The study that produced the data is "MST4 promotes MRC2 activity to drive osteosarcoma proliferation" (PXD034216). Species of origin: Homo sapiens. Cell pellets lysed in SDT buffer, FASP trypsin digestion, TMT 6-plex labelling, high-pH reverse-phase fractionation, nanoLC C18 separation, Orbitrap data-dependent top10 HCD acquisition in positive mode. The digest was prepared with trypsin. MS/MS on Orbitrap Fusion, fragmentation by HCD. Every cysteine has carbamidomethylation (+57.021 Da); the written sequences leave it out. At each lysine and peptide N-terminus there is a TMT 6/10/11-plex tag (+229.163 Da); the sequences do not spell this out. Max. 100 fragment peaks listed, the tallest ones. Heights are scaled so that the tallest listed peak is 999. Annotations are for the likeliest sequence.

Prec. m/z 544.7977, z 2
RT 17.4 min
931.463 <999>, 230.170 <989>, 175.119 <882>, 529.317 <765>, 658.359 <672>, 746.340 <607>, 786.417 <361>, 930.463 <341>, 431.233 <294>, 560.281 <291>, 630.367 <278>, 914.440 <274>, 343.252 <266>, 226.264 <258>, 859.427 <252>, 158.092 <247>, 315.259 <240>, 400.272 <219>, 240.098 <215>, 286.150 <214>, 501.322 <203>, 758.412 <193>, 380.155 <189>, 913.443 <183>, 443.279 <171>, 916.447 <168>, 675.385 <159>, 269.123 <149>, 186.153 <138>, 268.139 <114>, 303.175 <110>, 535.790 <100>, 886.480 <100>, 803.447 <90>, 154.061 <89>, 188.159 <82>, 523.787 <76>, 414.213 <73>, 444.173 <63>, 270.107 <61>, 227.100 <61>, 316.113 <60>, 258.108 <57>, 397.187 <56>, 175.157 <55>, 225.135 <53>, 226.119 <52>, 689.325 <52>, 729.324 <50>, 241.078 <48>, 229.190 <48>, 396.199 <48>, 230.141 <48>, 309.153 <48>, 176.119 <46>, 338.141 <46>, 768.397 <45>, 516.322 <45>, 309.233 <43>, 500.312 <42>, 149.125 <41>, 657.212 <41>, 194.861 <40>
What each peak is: tag ion at 230.17, y1 at 175.12, b3 at 529.32, b4 at 658.36, y6 at 746.34, b5 at 786.42, y3 at 431.23, y4 at 560.28, a4 at 630.37, b1 at 343.25, y1-NH3 at 158.09, a1 at 315.26, b2 at 400.27, EQ-H2O internal at 240.10, y2-NH3 at 286.15, a3 at 501.32, y2 at 303.18, precursor-H2O²⁺ at 535.79, y3-NH3 at 414.21, GEEQ internal at 444.17, GEE internal at 316.11, EQ internal at 258.11, y5 at 689.33, y6-NH3 at 729.32, b5-H2O at 768.40
Proposed sequence: LGEEQQR
Certainty: 99%
Molecular formula: C42[13C]4H78N13[15N]O16 | Monoisotopic mass: 1087.5825 Da | Matched intensity: 60% | Cleavages seen: 6 of 6 | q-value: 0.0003 | Protein match: Probable E3 ubiquitin-protein ligase IRF2BPL (IRF2BPL, Q9H1B7) | Organism: Homo sapiens | Neutral mass: 1087.581 Da | Order not shown by the fragments: none